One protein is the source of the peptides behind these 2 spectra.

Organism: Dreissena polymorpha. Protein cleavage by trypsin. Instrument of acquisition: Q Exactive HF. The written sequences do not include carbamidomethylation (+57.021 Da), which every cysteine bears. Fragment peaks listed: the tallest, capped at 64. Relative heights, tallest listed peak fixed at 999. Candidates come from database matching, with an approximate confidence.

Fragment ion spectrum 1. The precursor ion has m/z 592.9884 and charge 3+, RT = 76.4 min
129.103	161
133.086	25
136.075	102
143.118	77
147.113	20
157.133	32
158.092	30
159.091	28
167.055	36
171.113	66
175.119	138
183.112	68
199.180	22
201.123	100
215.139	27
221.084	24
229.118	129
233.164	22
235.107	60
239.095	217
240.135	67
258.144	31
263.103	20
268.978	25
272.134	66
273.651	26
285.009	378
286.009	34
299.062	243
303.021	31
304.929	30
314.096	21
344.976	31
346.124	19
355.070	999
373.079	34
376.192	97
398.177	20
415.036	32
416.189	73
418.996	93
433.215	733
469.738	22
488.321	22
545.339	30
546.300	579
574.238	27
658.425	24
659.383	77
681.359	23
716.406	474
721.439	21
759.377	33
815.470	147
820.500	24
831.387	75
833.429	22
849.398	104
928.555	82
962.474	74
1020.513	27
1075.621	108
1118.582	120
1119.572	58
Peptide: LDSQ[+0.9840]EKFLVGILGSNR, 95%
Fragment matches: {"int. GI-CO": 143.12, "y_1-NH3": 158.09, "int. GI": 171.11, "y_1": 175.12, "a_2": 201.12, "b_2": 229.12, "int. EK-H2O": 240.14, "int. EK": 258.14, "y_2-NH3": 272.13, "y_5 2+": 273.65, "int. SQ[+0.9840]E": 346.12, "y_3": 376.19, "y_4-NH3": 416.19, "y_4": 433.22, "int. KFLV": 488.32, "y_5": 546.30, "b_5": 574.24, "y_6": 659.38, "y_7": 716.41, "y_8": 815.47, "b_7-H2O": 831.39, "b_7": 849.40, "y_9": 928.56, "b_8": 962.47, "y_10": 1075.62, "b_10": 1118.58}

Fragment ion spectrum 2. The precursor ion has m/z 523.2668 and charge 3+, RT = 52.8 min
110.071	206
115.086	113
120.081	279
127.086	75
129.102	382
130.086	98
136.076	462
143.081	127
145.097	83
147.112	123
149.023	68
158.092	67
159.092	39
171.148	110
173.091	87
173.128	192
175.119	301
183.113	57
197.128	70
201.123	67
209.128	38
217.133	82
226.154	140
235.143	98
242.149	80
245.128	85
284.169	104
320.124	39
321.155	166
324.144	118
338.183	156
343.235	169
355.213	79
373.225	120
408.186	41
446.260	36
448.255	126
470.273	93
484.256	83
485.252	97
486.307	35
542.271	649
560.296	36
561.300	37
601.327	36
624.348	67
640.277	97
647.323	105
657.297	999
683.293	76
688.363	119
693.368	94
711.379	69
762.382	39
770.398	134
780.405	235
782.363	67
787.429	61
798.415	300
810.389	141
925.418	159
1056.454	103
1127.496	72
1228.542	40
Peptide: KPFPPGSSIN[+0.9840]GFYR, 99%
Fragment matches: {"Imm-F": 120.08, "Imm-Y": 136.08, "y_1-NH3": 158.09, "int. SI-CO": 173.13, "y_1": 175.12, "int. SI-H2O": 183.11, "int. SI": 201.12, "b_2-NH3": 209.13, "int. PF-CO": 217.13, "b_2": 226.15, "int. PF": 245.13, "b_5 2+": 284.17, "int. N[+0.9840]GF": 320.12, "y_2-NH3": 321.16, "y_2": 338.18, "b_3-H2O": 355.21, "b_3": 373.23, "b_4": 470.27, "y_3": 485.25, "y_4": 542.27, "b_6": 624.35, "y_5-NH3": 640.28, "y_5": 657.30, "b_7-H2O": 693.37, "b_7": 711.38, "y_6": 770.40, "b_8-H2O": 780.41, "b_8": 798.42}

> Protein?
NTR domain-containing protein (DPMN_172131, A0A9D4E2J1).